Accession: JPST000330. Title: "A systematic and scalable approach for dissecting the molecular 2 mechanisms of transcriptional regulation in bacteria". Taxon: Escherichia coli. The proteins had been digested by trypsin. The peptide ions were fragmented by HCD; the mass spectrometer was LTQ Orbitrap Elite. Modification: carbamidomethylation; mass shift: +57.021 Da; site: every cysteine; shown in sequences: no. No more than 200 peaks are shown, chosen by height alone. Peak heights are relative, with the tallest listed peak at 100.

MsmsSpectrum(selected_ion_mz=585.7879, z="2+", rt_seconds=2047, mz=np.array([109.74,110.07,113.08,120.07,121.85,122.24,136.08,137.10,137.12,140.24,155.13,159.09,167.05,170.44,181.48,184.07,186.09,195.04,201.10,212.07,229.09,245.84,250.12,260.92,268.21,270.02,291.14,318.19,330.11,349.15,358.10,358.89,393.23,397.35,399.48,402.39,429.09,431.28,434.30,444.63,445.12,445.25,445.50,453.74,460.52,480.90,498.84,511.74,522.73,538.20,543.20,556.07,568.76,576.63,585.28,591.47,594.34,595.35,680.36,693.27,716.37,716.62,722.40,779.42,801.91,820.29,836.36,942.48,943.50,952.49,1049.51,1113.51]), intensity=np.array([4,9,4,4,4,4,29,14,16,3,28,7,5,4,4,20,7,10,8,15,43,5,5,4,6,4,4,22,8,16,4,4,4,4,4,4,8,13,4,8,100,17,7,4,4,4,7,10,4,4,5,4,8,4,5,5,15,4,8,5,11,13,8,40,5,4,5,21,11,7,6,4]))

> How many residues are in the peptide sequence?
Number of residues: 9.

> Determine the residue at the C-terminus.
That is lysine (K).

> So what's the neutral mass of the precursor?
1169.561 Da, found by subtracting 1.00728 from the m/z and multiplying the difference by 2.

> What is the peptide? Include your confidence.
1. NNYGQYLYK(+8.01)	99%

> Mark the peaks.
| m/z | ion |
|---|---|
| 136.08 | Y immonium |
| 137.12 | y1-H2O |
| 155.13 | y1 |
| 201.10 | a2 |
| 212.07 | b2-NH3 |
| 229.09 | b2 |
| 318.19 | y2 |
| 349.15 | int. YGQ |
| 431.28 | y3 |
| 594.34 | y4 |
| 595.35 | y4 isotope |
| 722.40 | y5 |
| 779.42 | y6 |
| 836.36 | b7-NH3 |
| 942.48 | y7 |

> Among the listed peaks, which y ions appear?
y1, y2, y3, y4, y5, y6 and y7.

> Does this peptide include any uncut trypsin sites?
Missed cleavages: none.